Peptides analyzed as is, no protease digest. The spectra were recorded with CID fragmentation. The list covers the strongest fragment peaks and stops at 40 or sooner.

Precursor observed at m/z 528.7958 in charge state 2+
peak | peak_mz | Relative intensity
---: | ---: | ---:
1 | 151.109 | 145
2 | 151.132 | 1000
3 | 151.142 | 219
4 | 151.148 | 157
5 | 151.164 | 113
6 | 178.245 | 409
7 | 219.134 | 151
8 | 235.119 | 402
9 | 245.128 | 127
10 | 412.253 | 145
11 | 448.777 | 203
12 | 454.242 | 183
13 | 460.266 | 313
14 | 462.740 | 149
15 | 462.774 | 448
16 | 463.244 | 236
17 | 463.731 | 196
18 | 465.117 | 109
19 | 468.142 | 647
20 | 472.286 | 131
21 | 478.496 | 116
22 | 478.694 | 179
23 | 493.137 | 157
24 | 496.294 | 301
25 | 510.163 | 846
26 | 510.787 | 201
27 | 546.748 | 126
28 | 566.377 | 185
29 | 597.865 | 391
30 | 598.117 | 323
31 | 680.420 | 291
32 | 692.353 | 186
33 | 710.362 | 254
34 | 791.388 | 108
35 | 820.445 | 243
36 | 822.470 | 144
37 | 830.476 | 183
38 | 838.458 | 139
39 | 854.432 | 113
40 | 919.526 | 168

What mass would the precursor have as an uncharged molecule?
1055.577 Da, where the mass equals 2 times (m/z − 1.00728).

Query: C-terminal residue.
Leucine or isoleucine (L/I)

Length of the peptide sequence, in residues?
Residues: 9.

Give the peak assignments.
219.134 is y2 +SL, 822.470 is y7, 919.526 is y8 +P, 460.266 is y8^2, 235.119 is b2 +HP, 710.362 is b6, 838.458 is b7 +K, 463.244 is b8^2 +S, 692.353 is b6-18, 820.445 is b7-18, 454.242 is b8-18^2

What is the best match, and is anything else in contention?
1) HPTFNLKSL 0.99

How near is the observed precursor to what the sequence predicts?
Against the calculated m/z of 528.7955, the error is +0.6 ppm.

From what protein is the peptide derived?
E3 ubiquitin-protein ligase RNF135 (RNF135, Q8IUD6), residues 260 to 268.